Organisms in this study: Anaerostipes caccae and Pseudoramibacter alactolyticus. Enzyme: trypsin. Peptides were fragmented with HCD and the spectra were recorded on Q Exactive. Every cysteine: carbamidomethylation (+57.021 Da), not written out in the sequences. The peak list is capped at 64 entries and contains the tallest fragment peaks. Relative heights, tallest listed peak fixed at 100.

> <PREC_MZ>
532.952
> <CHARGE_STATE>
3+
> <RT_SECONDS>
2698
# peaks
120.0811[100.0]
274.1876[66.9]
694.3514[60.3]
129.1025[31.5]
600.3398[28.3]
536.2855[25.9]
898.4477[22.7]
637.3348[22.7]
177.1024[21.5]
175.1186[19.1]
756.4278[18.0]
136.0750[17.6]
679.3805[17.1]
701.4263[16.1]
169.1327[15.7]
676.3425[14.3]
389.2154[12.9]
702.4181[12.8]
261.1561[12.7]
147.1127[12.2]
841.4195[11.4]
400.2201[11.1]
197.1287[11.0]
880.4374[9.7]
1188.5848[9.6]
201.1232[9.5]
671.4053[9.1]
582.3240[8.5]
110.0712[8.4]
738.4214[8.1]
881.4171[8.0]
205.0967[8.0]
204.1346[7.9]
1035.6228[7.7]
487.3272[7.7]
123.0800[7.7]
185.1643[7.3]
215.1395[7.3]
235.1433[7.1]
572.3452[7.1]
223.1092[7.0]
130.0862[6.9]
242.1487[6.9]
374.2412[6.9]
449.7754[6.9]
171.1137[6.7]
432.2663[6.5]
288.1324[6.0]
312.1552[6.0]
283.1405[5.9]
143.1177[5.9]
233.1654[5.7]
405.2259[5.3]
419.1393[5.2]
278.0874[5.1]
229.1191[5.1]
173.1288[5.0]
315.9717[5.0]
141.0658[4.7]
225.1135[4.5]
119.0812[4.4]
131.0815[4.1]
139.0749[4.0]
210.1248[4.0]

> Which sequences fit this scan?
GDKVSLVGFGTFDVR
Conf.: 0.99

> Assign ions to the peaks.
imm. F (120.0811) | int SL-CO (173.1288) | y1 (175.1186) | int GF-CO (177.1024) | int SL (201.1232) | int GF (205.0967) | y2 (274.1876) | b3-H2O (283.1405) | y3 (389.2154) | b4 (400.2201) | y4 (536.2855) | a6 (572.3452) | b6-H2O (582.3240) | b6 (600.3398) | y5 (637.3348) | y6-H2O (676.3425) | y6 (694.3514) | b8-H2O (738.4214) | b8 (756.4278) | y7 (841.4195) | y8-H2O (880.4374) | y8-NH3 (881.4171) | y8 (898.4477)

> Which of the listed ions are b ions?
b4, b6 and b8.

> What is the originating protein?
DNA-binding protein HU (hup, E6MGM2, Pseudoramibacter alactolyticus), residues 39 to 53.

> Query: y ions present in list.
y1, y2, y3, y4, y5, y6, y7 and y8.

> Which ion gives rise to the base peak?
It is imm. F at m/z 120.0811: the immonium ion of phenylalanine.